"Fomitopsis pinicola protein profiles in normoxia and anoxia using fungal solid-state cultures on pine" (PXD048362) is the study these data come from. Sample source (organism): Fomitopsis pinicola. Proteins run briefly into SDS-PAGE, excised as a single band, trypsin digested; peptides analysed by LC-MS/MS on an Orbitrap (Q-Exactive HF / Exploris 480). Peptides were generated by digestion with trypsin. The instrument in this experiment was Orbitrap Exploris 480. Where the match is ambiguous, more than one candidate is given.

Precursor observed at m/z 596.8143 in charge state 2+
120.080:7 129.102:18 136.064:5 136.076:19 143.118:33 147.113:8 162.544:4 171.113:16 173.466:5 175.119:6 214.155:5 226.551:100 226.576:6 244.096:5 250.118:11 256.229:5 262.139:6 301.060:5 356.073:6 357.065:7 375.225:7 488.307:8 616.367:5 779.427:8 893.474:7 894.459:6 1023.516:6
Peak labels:
147.113	y1
262.139	y2
375.225	y3
488.307	y4
616.367	y5
779.427	y6
893.474	y7
171.113	b2
129.102	y1-H2O
143.118	a2
136.076	immonium Y
Candidates:
  GLENYQLLDK (confidence 0.99)
Mods: none | Precursor mass error: +0.4 ppm | Share of listed intensity explained: 42% | Bonds covered: 8 of 9 | Measured neutral mass: 1191.614 Da | Order not shown by the fragments: G1-L2